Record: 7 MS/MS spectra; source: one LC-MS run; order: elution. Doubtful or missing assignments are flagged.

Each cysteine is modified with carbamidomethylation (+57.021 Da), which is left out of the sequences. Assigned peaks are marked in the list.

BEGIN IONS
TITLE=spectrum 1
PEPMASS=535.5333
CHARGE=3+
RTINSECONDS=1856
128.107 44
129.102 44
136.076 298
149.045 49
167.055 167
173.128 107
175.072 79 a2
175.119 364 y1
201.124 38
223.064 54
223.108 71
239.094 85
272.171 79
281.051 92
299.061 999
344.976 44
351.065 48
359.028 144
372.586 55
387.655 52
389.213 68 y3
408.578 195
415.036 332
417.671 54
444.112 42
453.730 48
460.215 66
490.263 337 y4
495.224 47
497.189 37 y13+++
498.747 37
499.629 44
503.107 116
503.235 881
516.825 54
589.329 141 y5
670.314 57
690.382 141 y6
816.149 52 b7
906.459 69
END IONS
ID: DSDDDDDVTVTVDR with a calcium ion in place of two protons (+37.947 Da) (unlocalised), probability 0.40

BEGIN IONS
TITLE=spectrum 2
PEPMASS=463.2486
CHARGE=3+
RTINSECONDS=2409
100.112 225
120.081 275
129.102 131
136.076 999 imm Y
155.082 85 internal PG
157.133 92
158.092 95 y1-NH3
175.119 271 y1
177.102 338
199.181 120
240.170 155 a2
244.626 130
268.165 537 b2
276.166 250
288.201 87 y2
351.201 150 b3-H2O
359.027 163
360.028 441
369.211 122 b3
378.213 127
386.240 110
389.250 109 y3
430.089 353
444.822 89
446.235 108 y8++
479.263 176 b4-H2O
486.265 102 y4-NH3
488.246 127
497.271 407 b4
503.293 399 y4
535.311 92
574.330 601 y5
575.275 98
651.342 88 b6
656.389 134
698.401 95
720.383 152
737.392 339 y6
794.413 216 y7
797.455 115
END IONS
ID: [Delta:H(2)C(2)]-IQTQPGYANTLR, probability 0.90

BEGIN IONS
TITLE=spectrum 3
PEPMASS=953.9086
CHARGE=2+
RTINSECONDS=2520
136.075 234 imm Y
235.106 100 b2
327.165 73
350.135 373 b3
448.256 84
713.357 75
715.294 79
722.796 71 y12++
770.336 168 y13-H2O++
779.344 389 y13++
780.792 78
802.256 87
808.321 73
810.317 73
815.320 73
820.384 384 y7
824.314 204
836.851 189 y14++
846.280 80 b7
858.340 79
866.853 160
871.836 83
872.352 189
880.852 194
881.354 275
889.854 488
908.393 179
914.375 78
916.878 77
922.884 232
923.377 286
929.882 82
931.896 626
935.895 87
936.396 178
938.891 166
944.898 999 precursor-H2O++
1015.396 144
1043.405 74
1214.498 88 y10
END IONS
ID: YADLTEDQLPSCESLK plus a potassium ion in place of a proton (+37.956 Da), site not determined, probability 0.40

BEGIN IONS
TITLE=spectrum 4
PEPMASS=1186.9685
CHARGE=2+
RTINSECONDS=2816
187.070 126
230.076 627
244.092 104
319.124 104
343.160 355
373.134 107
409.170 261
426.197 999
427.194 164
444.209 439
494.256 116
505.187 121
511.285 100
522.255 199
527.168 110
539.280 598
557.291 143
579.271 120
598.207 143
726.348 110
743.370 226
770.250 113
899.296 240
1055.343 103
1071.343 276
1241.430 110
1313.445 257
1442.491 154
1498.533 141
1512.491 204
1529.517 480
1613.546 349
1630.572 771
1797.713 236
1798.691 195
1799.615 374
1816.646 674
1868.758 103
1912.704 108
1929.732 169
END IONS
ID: no confident match

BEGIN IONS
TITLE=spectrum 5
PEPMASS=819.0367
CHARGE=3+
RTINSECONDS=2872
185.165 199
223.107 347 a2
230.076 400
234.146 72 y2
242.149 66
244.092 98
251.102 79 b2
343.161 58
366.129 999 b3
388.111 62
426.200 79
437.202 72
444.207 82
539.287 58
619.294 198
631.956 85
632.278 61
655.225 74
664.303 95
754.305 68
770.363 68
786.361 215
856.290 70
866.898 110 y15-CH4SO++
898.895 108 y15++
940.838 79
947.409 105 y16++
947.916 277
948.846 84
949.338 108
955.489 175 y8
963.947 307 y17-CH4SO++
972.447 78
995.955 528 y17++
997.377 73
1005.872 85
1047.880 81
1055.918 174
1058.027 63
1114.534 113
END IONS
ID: SYDVPPPPM[Oxidation]EPDHPFYSNISK, carrying a sodium ion in place of a proton (+21.982 Da) at an undetermined site, probability 0.40

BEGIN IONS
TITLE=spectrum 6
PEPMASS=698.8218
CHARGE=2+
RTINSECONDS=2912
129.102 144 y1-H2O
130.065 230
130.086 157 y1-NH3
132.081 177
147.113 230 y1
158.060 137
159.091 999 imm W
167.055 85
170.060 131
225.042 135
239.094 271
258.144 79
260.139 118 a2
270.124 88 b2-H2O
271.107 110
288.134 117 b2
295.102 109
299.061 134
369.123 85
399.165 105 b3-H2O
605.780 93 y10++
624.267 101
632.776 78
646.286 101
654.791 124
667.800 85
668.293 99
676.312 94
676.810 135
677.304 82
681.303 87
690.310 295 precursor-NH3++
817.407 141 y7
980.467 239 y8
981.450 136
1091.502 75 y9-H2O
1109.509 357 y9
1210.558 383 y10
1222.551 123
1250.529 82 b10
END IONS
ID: WTEYGLTFTEK with a sodium ion in place of a proton (+21.982 Da) (unlocalised), probability 0.90

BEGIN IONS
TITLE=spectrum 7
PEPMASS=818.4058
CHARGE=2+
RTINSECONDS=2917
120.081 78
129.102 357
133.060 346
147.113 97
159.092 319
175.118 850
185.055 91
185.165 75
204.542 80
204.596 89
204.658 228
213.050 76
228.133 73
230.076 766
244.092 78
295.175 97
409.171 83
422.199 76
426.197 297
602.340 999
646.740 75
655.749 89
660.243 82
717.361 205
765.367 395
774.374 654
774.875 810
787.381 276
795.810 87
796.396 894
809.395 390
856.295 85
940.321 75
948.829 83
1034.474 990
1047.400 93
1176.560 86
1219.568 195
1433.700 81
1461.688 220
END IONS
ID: not identified

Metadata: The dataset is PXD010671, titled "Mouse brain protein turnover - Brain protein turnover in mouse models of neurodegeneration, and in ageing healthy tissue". Sample: Mus musculus. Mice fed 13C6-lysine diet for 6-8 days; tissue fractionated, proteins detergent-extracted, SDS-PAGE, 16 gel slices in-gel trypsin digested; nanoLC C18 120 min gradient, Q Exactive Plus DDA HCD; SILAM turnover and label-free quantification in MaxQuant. Sample conditions: medium: heavy lysine (13C6-lysine) diet. Digested with trypsin. Precursors were fragmented using HCD.